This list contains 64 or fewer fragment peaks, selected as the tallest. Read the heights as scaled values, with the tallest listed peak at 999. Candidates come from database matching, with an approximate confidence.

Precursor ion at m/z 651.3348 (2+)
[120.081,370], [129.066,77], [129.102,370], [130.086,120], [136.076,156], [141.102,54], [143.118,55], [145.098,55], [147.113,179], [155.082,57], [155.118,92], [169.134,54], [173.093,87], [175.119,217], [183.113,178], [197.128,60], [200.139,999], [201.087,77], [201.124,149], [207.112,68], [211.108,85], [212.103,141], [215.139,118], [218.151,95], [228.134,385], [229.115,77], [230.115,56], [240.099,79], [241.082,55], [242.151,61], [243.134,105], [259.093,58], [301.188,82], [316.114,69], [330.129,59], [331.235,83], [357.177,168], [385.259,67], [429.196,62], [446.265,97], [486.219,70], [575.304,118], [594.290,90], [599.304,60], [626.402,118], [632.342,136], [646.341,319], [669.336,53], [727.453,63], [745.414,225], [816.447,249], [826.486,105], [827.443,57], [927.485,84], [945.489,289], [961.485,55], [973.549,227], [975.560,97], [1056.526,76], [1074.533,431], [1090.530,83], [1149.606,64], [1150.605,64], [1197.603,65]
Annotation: 147.113 (y1) | 218.151 (y2) | 331.235 (y3) | 446.265 (y4) | 575.304 (y5) | 646.341 (y6) | 745.414 (y7) | 816.447 (y8) | 945.489 (y9) | 1074.533 (y10) | 228.134 (b2) | 357.177 (b3) | 486.219 (b4) | 129.102 (y1-H2O) | 130.086 (y1-NH3) | 201.124 (y2-NH3) | 927.485 (y9-H2O) | 1056.526 (y10-H2O) | 211.108 (b2-NH3) | 200.139 (a2) | 173.093 (internal EA-CO) | 201.087 (internal EA) | 215.139 (internal LE-CO) | 241.082 (internal EE-H2O) | 242.151 (internal AVA) | 243.134 (internal LE) | 259.093 (internal EE) | 316.114 (internal AED) | 330.129 (internal EEA) | 429.196 (internal EEAV)
Matches:
#1 NLEEAVAEDLAK [firm]
Modified residues: none
Precursor mass error: +3.1 ppm
Explained intensity: 62%
Bond coverage: 10 of 11
Neutral mass: 1300.655 Da
Residues the ladder does not order: N1-L2

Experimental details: Sample conditions: strain: H9c2. The enzyme used for digestion was trypsin. Note that fragmentation was by HCD.